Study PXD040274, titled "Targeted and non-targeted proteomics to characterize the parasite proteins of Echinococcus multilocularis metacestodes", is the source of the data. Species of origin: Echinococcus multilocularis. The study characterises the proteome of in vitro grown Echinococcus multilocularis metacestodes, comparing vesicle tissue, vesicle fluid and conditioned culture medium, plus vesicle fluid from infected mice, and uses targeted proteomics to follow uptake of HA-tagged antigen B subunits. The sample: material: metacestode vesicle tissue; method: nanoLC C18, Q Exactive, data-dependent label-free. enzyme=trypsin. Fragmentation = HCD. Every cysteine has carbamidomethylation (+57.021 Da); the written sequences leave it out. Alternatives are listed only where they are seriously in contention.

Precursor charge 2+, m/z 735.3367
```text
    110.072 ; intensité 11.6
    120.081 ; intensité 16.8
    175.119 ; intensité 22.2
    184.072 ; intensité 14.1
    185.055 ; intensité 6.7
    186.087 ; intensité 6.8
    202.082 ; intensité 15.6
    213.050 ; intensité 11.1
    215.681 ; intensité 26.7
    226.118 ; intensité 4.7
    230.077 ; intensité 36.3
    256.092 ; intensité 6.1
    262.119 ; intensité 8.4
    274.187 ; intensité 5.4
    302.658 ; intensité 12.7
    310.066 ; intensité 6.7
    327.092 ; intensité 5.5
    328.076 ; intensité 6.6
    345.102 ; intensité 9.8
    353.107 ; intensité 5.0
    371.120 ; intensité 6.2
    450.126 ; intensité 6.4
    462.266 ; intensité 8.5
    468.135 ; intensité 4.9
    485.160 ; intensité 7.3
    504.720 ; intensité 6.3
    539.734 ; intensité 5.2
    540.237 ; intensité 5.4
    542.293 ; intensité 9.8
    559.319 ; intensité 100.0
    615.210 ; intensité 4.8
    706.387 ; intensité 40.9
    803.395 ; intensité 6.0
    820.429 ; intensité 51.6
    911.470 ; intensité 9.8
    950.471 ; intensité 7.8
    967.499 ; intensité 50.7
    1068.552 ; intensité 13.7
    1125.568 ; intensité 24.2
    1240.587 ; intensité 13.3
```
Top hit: NDDGTFNFPSTVR [99%]
Modified residues: none
Elemental formula: C63H92N18O23
Precursor neutral mass: 1468.659 Da
Assignments:
```text
    110.072 ; intensité 11.6 "?"
    120.081 ; intensité 16.8 "imm. F"
    175.119 ; intensité 22.2 "y1"
    184.072 ; intensité 14.1 "?"
    185.055 ; intensité 6.7 "?"
    186.087 ; intensité 6.8 "?"
    202.082 ; intensité 15.6 "a2"
    213.050 ; intensité 11.1 "b2-NH3"
    215.681 ; intensité 26.7 "?"
    226.118 ; intensité 4.7 "?"
    230.077 ; intensité 36.3 "b2"
    256.092 ; intensité 6.1 "?"
    262.119 ; intensité 8.4 "internal FN"
    274.187 ; intensité 5.4 "y2"
    302.658 ; intensité 12.7 "?"
    310.066 ; intensité 6.7 "?"
    327.092 ; intensité 5.5 "b3-H2O"
    328.076 ; intensité 6.6 "b3-NH3"
    345.102 ; intensité 9.8 "b3"
    353.107 ; intensité 5.0 "?"
    371.120 ; intensité 6.2 "?"
    450.126 ; intensité 6.4 "?"
    462.266 ; intensité 8.5 "y4"
    468.135 ; intensité 4.9 "?"
    485.160 ; intensité 7.3 "b5-H2O"
    504.720 ; intensité 6.3 "?"
    539.734 ; intensité 5.2 "?"
    540.237 ; intensité 5.4 "?"
    542.293 ; intensité 9.8 "y5-NH3"
    559.319 ; intensité 100.0 "y5"
    615.210 ; intensité 4.8 "?"
    706.387 ; intensité 40.9 "y6"
    803.395 ; intensité 6.0 "?"
    820.429 ; intensité 51.6 "y7"
    911.470 ; intensité 9.8 "?"
    950.471 ; intensité 7.8 "y8-NH3"
    967.499 ; intensité 50.7 "y8"
    1068.552 ; intensité 13.7 "y9"
    1125.568 ; intensité 24.2 "y10"
    1240.587 ; intensité 13.3 "y11"
```